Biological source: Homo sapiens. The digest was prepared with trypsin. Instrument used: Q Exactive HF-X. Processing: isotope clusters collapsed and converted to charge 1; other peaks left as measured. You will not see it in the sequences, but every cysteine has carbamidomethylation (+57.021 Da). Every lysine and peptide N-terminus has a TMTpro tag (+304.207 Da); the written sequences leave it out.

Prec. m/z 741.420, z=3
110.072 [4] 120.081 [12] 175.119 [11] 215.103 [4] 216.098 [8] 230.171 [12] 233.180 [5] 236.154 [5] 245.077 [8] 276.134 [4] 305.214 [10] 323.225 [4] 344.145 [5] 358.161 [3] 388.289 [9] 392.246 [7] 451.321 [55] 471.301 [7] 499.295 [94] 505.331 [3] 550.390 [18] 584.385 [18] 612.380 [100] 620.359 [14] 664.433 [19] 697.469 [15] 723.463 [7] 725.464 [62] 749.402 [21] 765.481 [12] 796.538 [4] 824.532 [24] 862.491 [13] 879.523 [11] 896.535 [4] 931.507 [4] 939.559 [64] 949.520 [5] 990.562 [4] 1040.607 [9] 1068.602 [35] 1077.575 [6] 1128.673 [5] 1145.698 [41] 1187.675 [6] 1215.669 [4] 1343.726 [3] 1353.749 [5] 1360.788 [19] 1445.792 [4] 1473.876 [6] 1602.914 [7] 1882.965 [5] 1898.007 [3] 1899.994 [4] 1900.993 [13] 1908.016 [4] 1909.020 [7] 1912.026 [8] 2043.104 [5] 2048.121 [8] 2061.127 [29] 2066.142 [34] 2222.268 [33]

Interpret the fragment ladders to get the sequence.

In neutral form, the 3+ precursor at m/z 741.420 has a mass of 2221.238 Da.

y ions in order from the C-terminus, measured from water plus a proton (19.018):
y1 451.321: +432.303 = K(+304.21)
y2 550.390: +99.069 = V
y3 664.433: +114.043 = N
y4 765.481: +101.048 = T
y5 879.523: +114.042 = N
Final y -> MH+: 1342.72 = residues left unassigned

b ions in order from the N-terminus, measured from a proton (1.007):
b2 499.295: +498.288 = perhaps G + H, after taking off the terminal +304.21 (order unknown)
b3 612.380: +113.085 = L/I
b4 725.464: +113.084 = L/I
b5 824.532: +99.068 = V
b6 939.559: +115.027 = D
b7 1068.602: +129.043 = E
b8 1215.669: +147.067 = F
b9 1343.726: +128.057 = Q

The steps fix <gap 498.288>LLVDEFQNTNVK, where a mass stands for residues that they leave open. Mass does not tell L from I, so L stands for either.

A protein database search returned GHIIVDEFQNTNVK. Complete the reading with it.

498.288 = (+304.21)-GH (calculated 498.288)
The whole peptide comes to 2221.235 Da, against 2221.238 measured.

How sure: secure
Assignments: 110.072 immonium H; 120.081 immonium F; 215.103 int. VD; 216.098 int. NT; 245.077 int. DE; 276.134 int. FQ; 305.214 intact tag; 344.145 int. VDE; 451.321 y1; 471.301 a2; 499.295 b2; 550.390 y2; 584.385 a3; 612.380 b3; 664.433 y3; 697.469 a4; 725.464 b4; 749.402 y10(2+); 765.481 y4; 796.538 a5; 824.532 b5; 879.523 y5; 939.559 b6; 990.562 y6-NH3; 1040.607 a7; 1068.602 b7; 1187.675 a8; 1215.669 b8; 1343.726 b9